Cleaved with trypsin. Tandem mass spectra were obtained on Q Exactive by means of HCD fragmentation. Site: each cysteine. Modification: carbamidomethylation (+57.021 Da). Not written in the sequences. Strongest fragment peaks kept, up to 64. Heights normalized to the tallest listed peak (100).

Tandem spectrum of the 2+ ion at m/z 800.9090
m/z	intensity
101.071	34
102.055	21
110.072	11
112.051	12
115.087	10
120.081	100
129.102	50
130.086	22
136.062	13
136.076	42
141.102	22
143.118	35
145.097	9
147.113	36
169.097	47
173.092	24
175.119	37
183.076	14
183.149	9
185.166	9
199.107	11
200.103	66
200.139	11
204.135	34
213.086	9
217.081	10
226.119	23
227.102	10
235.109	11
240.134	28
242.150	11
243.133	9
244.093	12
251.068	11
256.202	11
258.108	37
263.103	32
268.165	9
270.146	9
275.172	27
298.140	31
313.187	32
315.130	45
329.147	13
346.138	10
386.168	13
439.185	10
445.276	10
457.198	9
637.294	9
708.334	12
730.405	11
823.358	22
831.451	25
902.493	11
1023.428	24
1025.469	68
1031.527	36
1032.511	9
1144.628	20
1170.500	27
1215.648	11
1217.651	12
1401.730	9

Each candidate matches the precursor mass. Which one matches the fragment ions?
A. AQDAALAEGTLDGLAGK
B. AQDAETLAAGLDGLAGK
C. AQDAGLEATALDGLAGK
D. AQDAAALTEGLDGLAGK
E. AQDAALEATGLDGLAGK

Answer E: AQDAALEATGLDGLAGK. Matched b and y ions stand at 13 for A, 10 for B, 9 for C, 12 for D and 15 for E.

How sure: confident
Ion assignments: y1 = 147.113 | y2 = 204.135 | y3 = 275.172 | y5 = 445.276 | y8 = 730.405 | y9 = 831.451 | y10 = 902.493 | y11 = 1031.527 | y12 = 1144.628 | y13 = 1215.648 | y15 = 1401.730 | b2 = 200.103 | b3 = 315.130 | b4 = 386.168 | b5 = 457.198 | y1-H2O = 129.102 | y1-NH3 = 130.086 | b2-NH3 = 183.076 | b5-H2O = 439.185 | int GLA = 242.150 | int DAA = 258.108 | Imm-Q = 101.071 | Imm-E = 102.055